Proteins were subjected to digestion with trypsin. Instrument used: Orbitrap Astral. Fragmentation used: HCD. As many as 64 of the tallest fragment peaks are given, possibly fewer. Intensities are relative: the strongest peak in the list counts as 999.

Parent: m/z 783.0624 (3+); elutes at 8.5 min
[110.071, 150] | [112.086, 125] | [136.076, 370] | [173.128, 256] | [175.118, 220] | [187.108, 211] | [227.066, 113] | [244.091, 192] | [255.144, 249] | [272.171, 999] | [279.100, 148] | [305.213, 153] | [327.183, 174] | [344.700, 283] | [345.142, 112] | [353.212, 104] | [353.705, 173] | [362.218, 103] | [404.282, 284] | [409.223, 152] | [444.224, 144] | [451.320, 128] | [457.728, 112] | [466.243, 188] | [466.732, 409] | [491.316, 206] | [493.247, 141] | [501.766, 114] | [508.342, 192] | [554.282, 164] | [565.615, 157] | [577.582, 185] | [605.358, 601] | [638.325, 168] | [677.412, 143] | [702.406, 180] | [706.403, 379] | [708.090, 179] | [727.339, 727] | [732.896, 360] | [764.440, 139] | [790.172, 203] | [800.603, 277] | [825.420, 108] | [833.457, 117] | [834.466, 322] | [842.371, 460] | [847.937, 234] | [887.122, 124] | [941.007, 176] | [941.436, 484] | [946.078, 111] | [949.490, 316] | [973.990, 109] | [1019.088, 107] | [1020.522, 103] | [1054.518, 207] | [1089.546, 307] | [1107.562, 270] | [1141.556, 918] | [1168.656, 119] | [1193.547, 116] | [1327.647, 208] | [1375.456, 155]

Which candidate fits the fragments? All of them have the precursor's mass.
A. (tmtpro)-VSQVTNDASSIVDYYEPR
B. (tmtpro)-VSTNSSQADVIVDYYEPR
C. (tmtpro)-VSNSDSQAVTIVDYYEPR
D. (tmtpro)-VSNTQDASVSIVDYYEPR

Answer: D
Match counts for b and y ions: 9 for A, 9 for B, 9 for C and 16 for D.

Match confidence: 99%
Explained peaks:
112.086	immonium R-NH3
136.076	immonium Y
175.118	y1
187.108	internal SV
244.091	internal QD
255.144	y2-NH3
272.171	y2
305.213	tag ion
345.142	internal TQD
404.282	b1
491.316	b2
605.358	b3
706.403	b4
727.339	y5
834.466	b5
842.371	y6
941.436	y7
949.490	b6
1020.522	b7
1054.518	y8
1089.546	b8-H2O
1107.562	b8
1141.556	y9
1327.647	y11